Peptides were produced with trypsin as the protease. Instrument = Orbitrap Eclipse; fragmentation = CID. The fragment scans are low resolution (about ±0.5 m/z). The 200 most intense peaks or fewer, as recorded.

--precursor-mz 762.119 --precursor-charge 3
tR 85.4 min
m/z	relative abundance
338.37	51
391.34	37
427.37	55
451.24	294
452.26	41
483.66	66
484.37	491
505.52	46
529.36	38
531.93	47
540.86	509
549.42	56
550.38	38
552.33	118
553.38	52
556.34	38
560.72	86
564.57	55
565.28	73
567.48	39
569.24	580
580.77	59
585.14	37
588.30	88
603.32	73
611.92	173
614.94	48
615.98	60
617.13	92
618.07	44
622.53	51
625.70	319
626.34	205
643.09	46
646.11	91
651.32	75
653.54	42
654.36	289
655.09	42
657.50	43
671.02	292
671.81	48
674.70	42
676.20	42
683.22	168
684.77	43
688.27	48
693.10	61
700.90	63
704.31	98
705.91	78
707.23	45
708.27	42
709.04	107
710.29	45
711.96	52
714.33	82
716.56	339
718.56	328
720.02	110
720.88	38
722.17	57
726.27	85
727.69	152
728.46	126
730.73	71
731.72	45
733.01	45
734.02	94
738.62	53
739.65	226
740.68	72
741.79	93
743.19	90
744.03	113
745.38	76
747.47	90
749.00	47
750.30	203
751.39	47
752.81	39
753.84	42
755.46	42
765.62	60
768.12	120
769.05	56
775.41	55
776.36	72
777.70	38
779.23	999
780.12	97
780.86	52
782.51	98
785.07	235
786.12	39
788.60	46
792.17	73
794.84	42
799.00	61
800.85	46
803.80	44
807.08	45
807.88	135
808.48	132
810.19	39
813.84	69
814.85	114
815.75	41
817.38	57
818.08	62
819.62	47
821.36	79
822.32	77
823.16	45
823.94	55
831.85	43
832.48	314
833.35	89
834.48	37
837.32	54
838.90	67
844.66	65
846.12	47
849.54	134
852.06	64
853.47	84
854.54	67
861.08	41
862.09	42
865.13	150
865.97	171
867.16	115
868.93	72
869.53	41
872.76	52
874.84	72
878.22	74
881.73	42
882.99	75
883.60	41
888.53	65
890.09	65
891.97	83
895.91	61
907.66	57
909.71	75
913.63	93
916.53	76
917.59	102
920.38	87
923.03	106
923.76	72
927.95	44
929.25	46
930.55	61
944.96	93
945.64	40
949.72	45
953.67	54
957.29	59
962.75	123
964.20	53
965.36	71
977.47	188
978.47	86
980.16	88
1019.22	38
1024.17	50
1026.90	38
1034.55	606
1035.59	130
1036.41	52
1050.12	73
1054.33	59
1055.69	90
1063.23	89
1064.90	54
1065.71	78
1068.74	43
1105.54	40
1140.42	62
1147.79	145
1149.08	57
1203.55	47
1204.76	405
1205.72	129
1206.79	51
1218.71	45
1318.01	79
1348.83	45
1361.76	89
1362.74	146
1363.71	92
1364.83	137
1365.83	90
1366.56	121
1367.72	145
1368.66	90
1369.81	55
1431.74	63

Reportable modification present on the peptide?
Reportable modification: yes; a TMTpro tag on the N-terminus.

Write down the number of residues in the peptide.
19 residues.

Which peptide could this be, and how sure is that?
[TMTpro]-VALQHNLGLGGAVVVTLYR
P(correct): 0.99

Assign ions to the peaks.
451.24 y3, 452.26 y3 iso1, 484.37 b6^2+, 540.86 b7^2+, 552.33 y4, 553.38 y4 iso1, 569.24 b8^2+, 588.30 b3, 625.70 b9^2+, 651.32 y5, 654.36 b10^2+, 683.22 b11^2+, 716.56 y14^2+ or b4, 718.56 b12^2+, 750.30 y6, 751.39 y6 iso1, 768.12 b13^2+, 785.07 y15^2+, 832.48 y7-NH3, 833.35 y7-NH3 iso1, 849.54 y7, 853.47 b5, 917.59 b16^2+, 920.38 y8, 977.47 y9, 978.47 y9 iso1, 1034.55 y10, 1035.59 y10 iso1, 1055.69 b18^2+, 1147.79 y11, 1204.76 y12, 1205.72 y12 iso1, 1364.83 b11, 1365.83 b11 iso1, 1431.74 y14

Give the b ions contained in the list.
b3, b5, b6, b7, b8, b9, b10, b11, b12, b13, b16 and b18.